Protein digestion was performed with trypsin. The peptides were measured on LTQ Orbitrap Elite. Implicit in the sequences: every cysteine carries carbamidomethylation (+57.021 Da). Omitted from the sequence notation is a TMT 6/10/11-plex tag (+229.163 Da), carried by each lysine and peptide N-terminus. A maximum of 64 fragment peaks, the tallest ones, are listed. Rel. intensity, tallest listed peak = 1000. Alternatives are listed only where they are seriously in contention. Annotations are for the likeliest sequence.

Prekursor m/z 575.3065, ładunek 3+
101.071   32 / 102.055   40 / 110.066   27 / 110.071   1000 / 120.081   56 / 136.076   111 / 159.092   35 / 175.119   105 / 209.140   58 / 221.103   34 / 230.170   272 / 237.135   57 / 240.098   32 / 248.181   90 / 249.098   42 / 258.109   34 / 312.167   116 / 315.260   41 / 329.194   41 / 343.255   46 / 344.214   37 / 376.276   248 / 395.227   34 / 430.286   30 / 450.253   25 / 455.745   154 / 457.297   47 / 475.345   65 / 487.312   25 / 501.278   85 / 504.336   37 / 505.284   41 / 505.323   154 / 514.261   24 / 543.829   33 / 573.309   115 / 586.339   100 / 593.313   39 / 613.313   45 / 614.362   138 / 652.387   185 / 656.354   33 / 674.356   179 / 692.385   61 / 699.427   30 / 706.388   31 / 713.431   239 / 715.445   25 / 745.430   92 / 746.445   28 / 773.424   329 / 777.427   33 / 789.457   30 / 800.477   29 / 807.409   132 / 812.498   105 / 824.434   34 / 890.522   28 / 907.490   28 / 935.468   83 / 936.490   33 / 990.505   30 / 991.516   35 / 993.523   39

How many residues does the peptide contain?
Residue count: 10.

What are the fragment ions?
376.28: y1 +K; 505.32: y2 +E; 652.39: y3 +F; 395.23: y4²⁺ +H; 343.26: b1 +I; 430.29: b2 +S; 692.39: b4 +FD; 807.41: b5 +D; 935.47: b6 +Q; 487.31: y2-H2O; 450.25: y5-H2O²⁺; 315.26: a1; 101.07: imm Q; 102.06: imm E; 110.07: imm H; 120.08: imm F; 230.17: cleaved tag

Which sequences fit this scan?
ISFDDQHFEK, 0.99

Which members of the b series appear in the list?
b1, b2, b4, b5 and b6.

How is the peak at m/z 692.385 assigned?
m/z 692.385 is identified as b4, representing the first 4 residues (ISFD), charge 1+.